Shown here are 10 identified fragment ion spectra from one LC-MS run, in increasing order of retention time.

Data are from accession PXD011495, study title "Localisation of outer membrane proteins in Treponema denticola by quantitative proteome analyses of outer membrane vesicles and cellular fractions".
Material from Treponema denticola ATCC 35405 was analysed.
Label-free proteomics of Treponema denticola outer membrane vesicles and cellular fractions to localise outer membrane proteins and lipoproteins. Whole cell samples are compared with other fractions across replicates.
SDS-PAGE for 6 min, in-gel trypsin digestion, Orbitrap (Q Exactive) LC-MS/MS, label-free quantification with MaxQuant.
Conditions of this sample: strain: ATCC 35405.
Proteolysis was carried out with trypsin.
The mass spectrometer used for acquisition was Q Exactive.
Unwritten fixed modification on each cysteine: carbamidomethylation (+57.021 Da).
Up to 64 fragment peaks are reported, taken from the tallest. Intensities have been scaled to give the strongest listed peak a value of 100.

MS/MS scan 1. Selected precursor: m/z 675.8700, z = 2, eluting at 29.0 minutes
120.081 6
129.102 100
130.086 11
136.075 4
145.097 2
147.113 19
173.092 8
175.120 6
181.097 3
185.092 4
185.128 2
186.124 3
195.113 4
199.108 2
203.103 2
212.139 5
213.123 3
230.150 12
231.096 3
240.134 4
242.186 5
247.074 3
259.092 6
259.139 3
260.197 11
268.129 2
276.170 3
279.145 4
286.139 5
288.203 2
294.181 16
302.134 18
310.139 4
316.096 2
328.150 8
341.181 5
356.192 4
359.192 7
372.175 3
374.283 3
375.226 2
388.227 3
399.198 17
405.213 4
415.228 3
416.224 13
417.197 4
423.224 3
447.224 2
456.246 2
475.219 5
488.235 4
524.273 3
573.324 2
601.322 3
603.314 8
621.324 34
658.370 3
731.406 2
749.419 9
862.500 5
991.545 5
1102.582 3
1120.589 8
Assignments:
147.113	y1 +K
294.181	y2 +F
423.224	y3 +E
524.273	y4 +T
621.324	y5 +P
749.419	y6 +K
862.500	y7 +I
991.545	y8 +E
1120.589	y9 +E
230.150	b2 +TK
359.192	b3 +E
488.235	b4 +E
601.322	b5 +I
129.102	y1-H2O
130.086	y1-NH3
276.170	y2-H2O
405.213	y3-H2O
603.314	y5-H2O
731.406	y6-H2O
1102.582	y9-H2O
212.139	b2-H2O
213.123	b2-NH3
341.181	b3-H2O
573.324	a5
310.139	PTE-H2O internal
328.150	PTE internal
372.175	EEI internal
456.246	KPTE internal
475.219	PTEF internal
120.081	immonium F
Peptide candidates:
#1 TKEEIKPTEFK as its M+1 isotope [99%]
Monoisotopic mass: 1348.7238 Da | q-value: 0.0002 | Organism: Treponema denticola | Neutral mass: 1349.725 Da (M+1 peak) | Order not shown by the fragments: T1-K2

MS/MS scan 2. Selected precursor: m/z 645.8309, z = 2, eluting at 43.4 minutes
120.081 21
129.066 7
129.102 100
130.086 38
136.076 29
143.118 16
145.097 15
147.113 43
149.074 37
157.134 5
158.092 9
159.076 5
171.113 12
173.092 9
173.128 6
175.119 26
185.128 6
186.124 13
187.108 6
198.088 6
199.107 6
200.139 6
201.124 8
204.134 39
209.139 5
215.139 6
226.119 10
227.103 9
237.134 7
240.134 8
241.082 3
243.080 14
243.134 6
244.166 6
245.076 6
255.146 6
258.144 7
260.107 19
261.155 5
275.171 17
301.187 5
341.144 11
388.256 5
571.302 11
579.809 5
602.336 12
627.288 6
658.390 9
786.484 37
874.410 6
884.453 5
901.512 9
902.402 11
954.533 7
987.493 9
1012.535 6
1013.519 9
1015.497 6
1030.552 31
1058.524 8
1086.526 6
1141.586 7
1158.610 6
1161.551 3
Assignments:
147.113	y1 +K
204.134	y2 +G
275.171	y3 +A
388.256	y4 +L
786.484	y7 +LRE
901.512	y8 +D
1030.552	y9 +E
1158.610	y10 +Q
579.809	y10²⁺
260.107	b2 +MQ
902.402	b7
1015.497	b8 +L
1086.526	b9 +A
129.102	y1-H2O
130.086	y1-NH3
186.124	y2-H2O
187.108	y2-NH3
258.144	y3-NH3
1012.535	y9-H2O
1013.519	y9-NH3
1141.586	y10-NH3
571.302	y10-NH3²⁺
243.080	b2-NH3
874.410	a7
987.493	a8
1058.524	a9
Peptide candidates:
#1 MQEDLRELAGK as its M+1 isotope [99%]
Monoisotopic mass: 1288.6445 Da | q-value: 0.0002 | Organism: Treponema denticola | Neutral mass: 1289.647 Da (M+1 peak) | Order not shown by the fragments: L5-E7

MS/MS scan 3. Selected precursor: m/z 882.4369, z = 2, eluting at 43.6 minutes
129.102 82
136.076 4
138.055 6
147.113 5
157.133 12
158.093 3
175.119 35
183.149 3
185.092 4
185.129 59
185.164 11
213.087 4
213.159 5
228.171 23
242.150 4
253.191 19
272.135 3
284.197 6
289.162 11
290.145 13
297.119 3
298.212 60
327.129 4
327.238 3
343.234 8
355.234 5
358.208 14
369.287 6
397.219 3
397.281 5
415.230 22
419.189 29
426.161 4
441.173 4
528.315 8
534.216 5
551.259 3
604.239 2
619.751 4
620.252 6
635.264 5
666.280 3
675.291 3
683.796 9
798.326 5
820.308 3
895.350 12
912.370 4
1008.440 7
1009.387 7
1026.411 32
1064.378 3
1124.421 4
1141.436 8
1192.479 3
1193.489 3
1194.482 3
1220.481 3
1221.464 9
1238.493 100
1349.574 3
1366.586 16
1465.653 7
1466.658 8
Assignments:
175.119	y1 +R
290.145	y2 +D
419.189	y3 +E
534.216	y4 +D
635.264	y5 +T
798.326	y6 +Y
912.370	y7 +N
1026.411	y8 +N
1141.436	y9 +D
1238.493	y10 +P
619.751	y10²⁺
1366.586	y11 +K
683.796	y11²⁺
1465.653	y12 +V
185.129	b2 +LA
298.212	b3 +I
397.281	b4 +V
158.093	y1-NH3
272.135	y2-H2O
895.350	y7-NH3
1009.387	y8-NH3
1124.421	y9-NH3
1220.481	y10-H2O
1221.464	y10-NH3
157.133	a2
369.287	a4
185.092	PD-CO internal
185.164	IV-CO internal
213.087	PD internal
213.159	IV internal
228.171	VK internal
284.197	AIV internal
327.129	PDN internal
441.173	PDNN internal
604.239	PDNNY internal
136.076	immonium Y
620.252	y10²⁺ 13C
1466.658	y12 13C
Peptide candidates:
#1 LAIVKPDNNYTDEDR as its M+1 isotope [99%]
Monoisotopic mass: 1761.8533 Da | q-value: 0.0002 | Organism: Treponema denticola | Neutral mass: 1762.859 Da (M+1 peak) | Order not shown by the fragments: L1-A2

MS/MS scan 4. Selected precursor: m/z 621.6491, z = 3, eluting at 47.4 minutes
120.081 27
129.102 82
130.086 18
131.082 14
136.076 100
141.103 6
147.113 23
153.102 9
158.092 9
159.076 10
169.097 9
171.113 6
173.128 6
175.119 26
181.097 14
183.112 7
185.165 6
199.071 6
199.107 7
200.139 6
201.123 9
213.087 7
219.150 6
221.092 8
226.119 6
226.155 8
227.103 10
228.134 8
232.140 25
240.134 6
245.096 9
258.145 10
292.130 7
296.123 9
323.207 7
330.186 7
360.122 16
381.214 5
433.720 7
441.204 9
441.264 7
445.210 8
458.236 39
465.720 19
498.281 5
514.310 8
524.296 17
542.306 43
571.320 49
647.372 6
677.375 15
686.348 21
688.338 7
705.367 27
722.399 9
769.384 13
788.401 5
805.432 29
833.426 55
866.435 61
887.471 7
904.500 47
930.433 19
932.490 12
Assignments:
175.119	y1 +R
232.140	y2 +G
181.097	y3²⁺ +E
458.236	y4 +P
571.320	y5 +I
686.348	y6 +D
930.433	y8 +PM(ox)
465.720	y8²⁺
542.306	b6
705.367	b7 +Y
833.426	b8 +Q
932.490	b9 +V
158.092	y1-NH3
441.204	y4-NH3
769.384	y7-CH4SO
866.435	y8-CH4SO
433.720	y8-CH4SO²⁺
120.081	b2-NH3²⁺
524.296	b6-H2O
688.338	b7-NH3
514.310	a6
677.375	a7
805.432	a8
904.500	a9
199.107	PE-CO internal
200.139	QV-CO internal
227.103	PE internal
228.134	QV internal
245.096	PM(ox) internal
292.130	YQ internal
360.122	PM(ox)D internal
136.076	immonium Y
Peptide candidates:
#1 RVGGATYQVPM(ox)DIPEGR as its M+1 isotope [98%]
Monoisotopic mass: 1860.9152 Da | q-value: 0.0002 | Organism: Treponema denticola | Neutral mass: 1861.925 Da (M+1 peak) | Order not shown by the fragments: R1-T6, P10-M11

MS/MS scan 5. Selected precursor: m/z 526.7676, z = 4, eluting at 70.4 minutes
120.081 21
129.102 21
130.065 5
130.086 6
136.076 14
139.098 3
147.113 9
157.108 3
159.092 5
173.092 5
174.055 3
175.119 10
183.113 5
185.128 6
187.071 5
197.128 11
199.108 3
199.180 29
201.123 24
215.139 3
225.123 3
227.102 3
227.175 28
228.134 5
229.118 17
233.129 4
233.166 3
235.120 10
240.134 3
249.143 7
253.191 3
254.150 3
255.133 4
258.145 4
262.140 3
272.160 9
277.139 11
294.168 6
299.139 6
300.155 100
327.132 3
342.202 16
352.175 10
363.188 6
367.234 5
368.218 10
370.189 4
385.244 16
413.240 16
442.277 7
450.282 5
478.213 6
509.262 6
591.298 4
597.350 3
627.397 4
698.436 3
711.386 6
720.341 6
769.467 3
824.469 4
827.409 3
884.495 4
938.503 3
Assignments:
147.113	y1 +K
363.188	y3 +SE
478.213	y4 +D
591.298	y5 +L
720.341	y6 +E
258.145	b2 +EK
129.102	y1-H2O
130.086	y1-NH3
173.092	y3-H2O²⁺
240.134	b2-H2O
120.081	immonium F
Peptide candidates:
#1 EKICHGLEFLGVELDSEK as its M+1 isotope [90%]
Monoisotopic mass: 2102.0354 Da | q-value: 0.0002 | Organism: Treponema denticola | Neutral mass: 2103.041 Da (M+1 peak) | Order not shown by the fragments: E1-K2, I3-V12, S16-E17

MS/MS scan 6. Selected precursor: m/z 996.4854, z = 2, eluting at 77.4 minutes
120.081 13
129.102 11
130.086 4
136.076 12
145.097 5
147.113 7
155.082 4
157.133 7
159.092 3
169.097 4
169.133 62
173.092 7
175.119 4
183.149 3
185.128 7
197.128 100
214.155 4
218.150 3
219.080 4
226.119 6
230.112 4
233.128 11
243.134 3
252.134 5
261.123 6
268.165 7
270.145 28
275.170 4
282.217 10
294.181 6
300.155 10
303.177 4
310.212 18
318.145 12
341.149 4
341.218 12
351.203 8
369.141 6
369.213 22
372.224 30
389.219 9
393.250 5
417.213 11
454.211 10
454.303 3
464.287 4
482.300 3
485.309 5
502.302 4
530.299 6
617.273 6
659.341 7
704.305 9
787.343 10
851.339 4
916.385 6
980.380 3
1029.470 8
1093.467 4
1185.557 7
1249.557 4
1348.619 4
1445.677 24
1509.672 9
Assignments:
147.113	y1 +K
294.181	y2 +F
454.211	y3 +C
617.273	y4 +Y
704.305	y5 +S
851.339	y6 +M(ox)
980.380	y7 +E
1093.467	y8 +L
1249.557	y10 +GV
1509.672	y12 +PY
173.092	b2 +TA
270.145	b3 +P
369.213	b4 +V
482.300	b5 +I
129.102	y1-H2O
130.086	y1-NH3
787.343	y6-CH4SO
916.385	y7-CH4SO
1029.470	y8-CH4SO
1185.557	y10-CH4SO
1348.619	y11-CH4SO
1445.677	y12-CH4SO
155.082	b2-H2O
252.134	b3-H2O
351.203	b4-H2O
464.287	b5-H2O
145.097	a2
341.218	a4
454.303	a5
268.165	APV internal
310.212	PVI internal
318.145	PYG internal
417.213	PYGV internal
530.299	PYGVL internal
659.341	PYGVLE internal
120.081	immonium F
136.076	immonium Y
Peptide candidates:
#1 TAPVIPYGVLEM(ox)SYCFK as its M+1 isotope [99%]
Monoisotopic mass: 1989.9580 Da | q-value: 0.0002 | Organism: Treponema denticola | Neutral mass: 1990.956 Da (M+1 peak) | Order not shown by the fragments: T1-A2, P6-Y7, G8-V9

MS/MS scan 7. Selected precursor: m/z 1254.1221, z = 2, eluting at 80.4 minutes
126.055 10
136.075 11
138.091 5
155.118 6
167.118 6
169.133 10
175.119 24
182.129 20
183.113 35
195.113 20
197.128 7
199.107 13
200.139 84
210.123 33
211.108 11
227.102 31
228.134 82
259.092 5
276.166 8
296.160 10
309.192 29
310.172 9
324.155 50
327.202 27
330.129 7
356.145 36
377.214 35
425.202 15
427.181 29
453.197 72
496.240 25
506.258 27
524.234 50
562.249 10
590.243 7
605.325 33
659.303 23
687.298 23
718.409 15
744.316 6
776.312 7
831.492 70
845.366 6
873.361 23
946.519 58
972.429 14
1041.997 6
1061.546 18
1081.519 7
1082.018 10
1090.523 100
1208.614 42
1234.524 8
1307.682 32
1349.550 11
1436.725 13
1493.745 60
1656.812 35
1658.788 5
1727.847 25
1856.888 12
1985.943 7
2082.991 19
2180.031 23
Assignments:
175.119	y1 +R
276.166	y2 +T
377.214	y3 +T
506.258	y4 +E
605.325	y5 +V
718.409	y6 +I
831.492	y7 +L
946.519	y8 +D
1061.546	y9 +D
1208.614	y10 +F
1307.682	y11 +V
1436.725	y12 +E
1493.745	y13 +G
1656.812	y14 +Y
1727.847	y15 +A
1856.888	y16 +E
1985.943	y17 +E
2082.991	y18 +P
1041.997	y18²⁺
2180.031	y19 +P
1090.523	y19²⁺
228.134	b2 +QV
327.202	b3 +V
1081.519	y19-H2O²⁺
1082.018	y19-NH3²⁺
210.123	b2-H2O
211.108	b2-NH3
309.192	b3-H2O
200.139	a2
167.118	PP-CO internal
169.133	VP-CO internal
195.113	PP internal
197.128	VP internal
199.107	PE-CO internal
227.102	PE internal
259.092	EE internal
324.155	PPE internal
330.129	EEA internal
356.145	PEE internal
427.181	PEEA internal
453.197	PPEE internal
524.234	PPEEA internal
590.243	PEEAY internal
687.298	PPEEAY internal
136.075	immonium Y
Peptide candidates:
#1 QVVPPEEAYGEVFDDLIVETTR as its M+1 isotope [99%]
Monoisotopic mass: 2505.2275 Da | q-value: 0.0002 | Organism: Treponema denticola | Neutral mass: 2506.230 Da (M+1 peak) | Order not shown by the fragments: Q1-V2

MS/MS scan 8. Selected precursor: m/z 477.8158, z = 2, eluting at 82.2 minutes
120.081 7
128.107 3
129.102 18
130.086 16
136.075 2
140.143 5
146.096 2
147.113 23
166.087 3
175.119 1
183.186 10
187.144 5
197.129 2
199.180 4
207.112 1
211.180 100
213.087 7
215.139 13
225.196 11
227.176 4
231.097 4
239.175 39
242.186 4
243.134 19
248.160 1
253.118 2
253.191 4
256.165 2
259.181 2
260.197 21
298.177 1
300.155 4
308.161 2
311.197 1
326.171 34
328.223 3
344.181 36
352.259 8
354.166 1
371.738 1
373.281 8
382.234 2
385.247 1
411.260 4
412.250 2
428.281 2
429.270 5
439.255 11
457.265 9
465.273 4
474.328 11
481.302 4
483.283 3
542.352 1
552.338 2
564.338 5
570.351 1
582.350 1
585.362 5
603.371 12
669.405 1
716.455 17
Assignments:
147.113	y1 +K
260.197	y2 +L
373.281	y3 +L
474.328	y4 +T
603.371	y5 +E
716.455	y6 +I
239.175	b2 +(+26)-VL
352.259	b3 +I
481.302	b4 +E
582.350	b5 +T
129.102	y1-H2O
130.086	y1-NH3
242.186	y2-H2O
585.362	y5-H2O
564.338	b5-H2O
211.180	a2
187.144	TL-CO internal
197.129	TL-H2O internal
199.180	LI-CO internal
213.087	ET-H2O internal
215.139	TL internal
227.176	LI internal
231.097	ET internal
243.134	IE internal
326.171	IET-H2O internal
328.223	TLL internal
344.181	IET internal
457.265	LIET internal
Peptide candidates:
#1 (+26)-VLIETLLK [85%]
Monoisotopic mass: 953.6161 Da | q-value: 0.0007 | Organism: Treponema denticola | Neutral mass: 953.617 Da | Order not shown by the fragments: V1-L2

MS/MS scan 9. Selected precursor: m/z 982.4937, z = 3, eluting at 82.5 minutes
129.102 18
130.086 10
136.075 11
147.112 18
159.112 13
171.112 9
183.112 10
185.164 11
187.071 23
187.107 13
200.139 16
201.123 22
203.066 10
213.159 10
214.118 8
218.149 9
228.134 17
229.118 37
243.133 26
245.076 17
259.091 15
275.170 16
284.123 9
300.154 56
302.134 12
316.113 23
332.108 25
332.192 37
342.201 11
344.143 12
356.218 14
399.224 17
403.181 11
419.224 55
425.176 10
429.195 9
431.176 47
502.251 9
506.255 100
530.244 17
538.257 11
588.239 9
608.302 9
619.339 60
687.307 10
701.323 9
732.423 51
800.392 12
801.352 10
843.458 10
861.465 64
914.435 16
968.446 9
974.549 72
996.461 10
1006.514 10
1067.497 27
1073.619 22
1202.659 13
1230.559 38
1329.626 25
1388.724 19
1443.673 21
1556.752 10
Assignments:
147.112	y1 +K
218.149	y2 +A
275.170	y3 +G
332.192	y4 +G
419.224	y5 +S
506.255	y6 +S
619.339	y7 +L
732.423	y8 +L
861.465	y9 +E
974.549	y10 +I
1073.619	y11 +V
1202.659	y12 +E
1388.724	y14 +GE
187.107	b2 +VS
302.134	b3 +D
431.176	b4 +E
530.244	b5 +V
996.461	b9
1067.497	b10 +A
1230.559	b11 +Y
1329.626	b12 +V
1443.673	b13 +N
1556.752	b14 +L
129.102	y1-H2O
130.086	y1-NH3
200.139	y2-H2O
201.123	y2-NH3
843.458	y9-H2O
284.123	b3-H2O
159.112	a2
403.181	a4
502.251	a5
171.112	LG internal
185.164	VI-CO internal
187.071	GE internal
203.066	SD internal
213.159	VI internal
214.118	VN internal
228.134	NL internal
229.118	EV internal
243.133	IE internal
245.076	DE internal
259.091	EE internal
300.154	LGE internal
316.113	GEE internal
332.108	SDE internal
342.201	EVI internal
344.143	DEV internal
356.218	IEL internal
425.176	DTHA internal
429.195	LGEE internal
136.075	immonium Y
Peptide candidates:
#1 VSDEVIDTHAYVNLGEEVIELLSSGGAK as its M+1 isotope [85%]
Monoisotopic mass: 2943.4713 Da | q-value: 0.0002 | Organism: Treponema denticola | Neutral mass: 2944.459 Da (M+1 peak) | Order not shown by the fragments: V1-S2, I6-H9, G15-E16

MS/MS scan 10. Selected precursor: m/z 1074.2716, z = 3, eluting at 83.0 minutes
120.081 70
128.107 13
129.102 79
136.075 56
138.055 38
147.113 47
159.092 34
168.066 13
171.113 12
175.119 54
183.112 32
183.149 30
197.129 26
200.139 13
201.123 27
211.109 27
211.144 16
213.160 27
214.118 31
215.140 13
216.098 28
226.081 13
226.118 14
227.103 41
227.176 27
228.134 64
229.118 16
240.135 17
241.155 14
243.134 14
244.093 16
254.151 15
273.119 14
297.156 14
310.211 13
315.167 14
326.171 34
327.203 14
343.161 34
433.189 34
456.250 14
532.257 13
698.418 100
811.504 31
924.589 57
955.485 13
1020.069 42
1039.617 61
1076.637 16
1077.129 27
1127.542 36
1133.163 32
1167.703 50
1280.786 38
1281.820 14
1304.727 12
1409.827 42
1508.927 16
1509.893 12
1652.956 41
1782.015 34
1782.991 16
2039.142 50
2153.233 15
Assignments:
175.119	y1 +R
698.418	y6
811.504	y7 +L
924.589	y8 +I
1039.617	y9 +D
1167.703	y10 +K
1280.786	y11 +L
1409.827	y12 +E
1508.927	y13 +V
1652.956	y15 +GS
1782.015	y16 +E
2039.142	y19 +GTV
1020.069	y19²⁺
1133.163	y21²⁺ +LI
228.134	b2 +LN
315.167	b3 +S
955.485	b9
211.109	b2-NH3
297.156	b3-H2O
200.139	a2
171.113	GL internal
183.112	TV-H2O internal
183.149	LP-CO internal
201.123	TV internal
211.144	LP internal
213.160	VL internal
214.118	NV internal
215.140	LE-CO internal
216.098	SQ internal
226.081	EN-H2O internal
227.176	LI internal
229.118	VE internal
243.134	LE internal
244.093	EN internal
273.119	SQG internal
327.203	NVL internal
343.161	ENV internal
Peptide candidates:
#1 LNSQGLENVLIGTVEGSVELKDILPILAER as its M+1 isotope [98%]
Monoisotopic mass: 3218.7762 Da | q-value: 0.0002 | Organism: Treponema denticola | Neutral mass: 3219.793 Da (M+1 peak) | Order not shown by the fragments: L1-N2, Q4-V9, G12-V14, G16-S17, P25-E29